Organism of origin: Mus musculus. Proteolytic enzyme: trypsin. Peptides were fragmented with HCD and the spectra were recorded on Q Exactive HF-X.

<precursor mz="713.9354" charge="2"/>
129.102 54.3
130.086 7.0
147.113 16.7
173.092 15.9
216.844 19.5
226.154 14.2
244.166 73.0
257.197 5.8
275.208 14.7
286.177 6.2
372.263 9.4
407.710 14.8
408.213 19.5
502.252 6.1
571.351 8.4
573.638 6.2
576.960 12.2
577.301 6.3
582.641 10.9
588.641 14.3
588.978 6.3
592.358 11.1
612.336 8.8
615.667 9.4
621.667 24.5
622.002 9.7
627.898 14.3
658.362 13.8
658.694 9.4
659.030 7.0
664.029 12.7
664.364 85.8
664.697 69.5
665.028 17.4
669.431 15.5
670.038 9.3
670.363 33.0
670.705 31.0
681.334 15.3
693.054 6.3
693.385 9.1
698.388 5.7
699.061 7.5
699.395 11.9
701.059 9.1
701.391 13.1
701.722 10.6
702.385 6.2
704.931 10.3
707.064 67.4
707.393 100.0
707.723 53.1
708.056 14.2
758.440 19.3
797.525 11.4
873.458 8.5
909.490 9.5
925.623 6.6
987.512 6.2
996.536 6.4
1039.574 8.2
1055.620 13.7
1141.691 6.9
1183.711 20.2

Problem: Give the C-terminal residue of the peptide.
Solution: Lysine, i.e. K.

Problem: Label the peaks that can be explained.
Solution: y1 = 147.113, y2 = 244.166, y3 = 372.263, y6 = 669.431, y7 = 797.525, y8 = 925.623, y10 = 1141.691, y10++ = 571.351, y11++ = 627.898, b2 = 173.092, b3 = 286.177, b5 = 502.252, b7 = 758.440, b10 = 1055.620, b11 = 1183.711, b11++ = 592.358, y1-H2O = 129.102, y1-NH3 = 130.086, y2-H2O = 226.154, b6-H2O = 612.336, p-H2O++ = 704.931

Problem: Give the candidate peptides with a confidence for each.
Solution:
#1 TALSEKKPTVKPK | 0.99

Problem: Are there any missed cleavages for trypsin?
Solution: After K6; 1 in total.

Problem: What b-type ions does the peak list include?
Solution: b2, b3, b5, b7, b10 and b11.

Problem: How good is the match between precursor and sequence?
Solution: The calculated m/z comes out at 713.9350, for an error of +0.5 ppm.